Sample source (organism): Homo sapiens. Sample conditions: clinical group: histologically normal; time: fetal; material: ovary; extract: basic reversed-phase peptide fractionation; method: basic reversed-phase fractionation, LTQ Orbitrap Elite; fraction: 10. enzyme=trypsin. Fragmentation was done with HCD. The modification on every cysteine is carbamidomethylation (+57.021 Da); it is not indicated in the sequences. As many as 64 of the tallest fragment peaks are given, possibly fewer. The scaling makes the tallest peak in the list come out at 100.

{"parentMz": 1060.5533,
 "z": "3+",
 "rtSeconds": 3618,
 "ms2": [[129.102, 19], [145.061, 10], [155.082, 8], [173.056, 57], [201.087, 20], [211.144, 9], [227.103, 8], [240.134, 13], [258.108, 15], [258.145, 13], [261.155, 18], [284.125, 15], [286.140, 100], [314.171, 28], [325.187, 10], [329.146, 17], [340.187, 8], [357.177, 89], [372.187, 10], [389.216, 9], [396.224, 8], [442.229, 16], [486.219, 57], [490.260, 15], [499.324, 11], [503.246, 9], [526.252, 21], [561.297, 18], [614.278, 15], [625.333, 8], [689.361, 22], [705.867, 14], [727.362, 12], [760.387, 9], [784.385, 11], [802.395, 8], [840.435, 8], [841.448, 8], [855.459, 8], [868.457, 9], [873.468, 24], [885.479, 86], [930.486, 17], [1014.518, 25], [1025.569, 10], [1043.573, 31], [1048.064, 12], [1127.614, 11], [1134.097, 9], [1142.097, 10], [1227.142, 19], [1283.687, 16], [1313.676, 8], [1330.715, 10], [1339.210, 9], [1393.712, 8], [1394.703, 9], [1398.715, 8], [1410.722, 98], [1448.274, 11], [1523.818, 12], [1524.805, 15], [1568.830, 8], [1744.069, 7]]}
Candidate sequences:
1) [Carbamyl]-ELAEQLGLSTGEKEKLPGELEPVQATQNK	very strong, 99%
PTMs: carbamylation on the N-terminus
Theoretical neutral mass: 3178.6358 Da
Mass error: +0.7 ppm
Cleavages seen: 20 of 28
Protein: Eukaryotic translation initiation factor 3 subunit G (EIF3G, O75821)
Location: 181-209
Species: Homo sapiens
Neutral mass: 3178.638 Da
Order not shown by the fragments: S9-T10, G11-K15, G18-E19, P22-V23, N28-K29
Fragment matches: {"129.102": "y1-H2O", "145.061": "a1", "155.082": "internal PG", "173.056": "b1", "201.087": "internal AE", "211.144": "internal LP", "227.103": "internal EP", "258.108": "internal EQ", "258.145": "a2", "261.155": "y2", "284.125": "internal PGE", "286.140": "b2", "314.171": "internal LAE", "325.187": "internal PVQ", "329.146": "internal AEQ", "340.187": "internal LEP", "357.177": "b3", "372.187": "y3-NH3", "389.216": "y3", "396.224": "internal PVQA", "442.229": "internal LAEQ", "486.219": "b4", "490.260": "y4", "499.324": "internal KEKL", "526.252": "internal PGELE", "561.297": "y5", "614.278": "b5", "625.333": "internal PVQATQ", "689.361": "y6", "705.867": "y13²⁺", "727.362": "b6", "784.385": "b7", "868.457": "y8-NH3", "885.479": "y8", "1014.518": "y9", "1048.064": "y19²⁺", "1127.614": "y10", "1142.097": "y21²⁺", "1227.142": "y23²⁺", "1283.687": "y24²⁺", "1313.676": "y12", "1339.210": "y25-NH3²⁺", "1393.712": "y13-NH3", "1394.703": "y13-NH3 isotope", "1410.722": "y13", "1523.818": "y14"}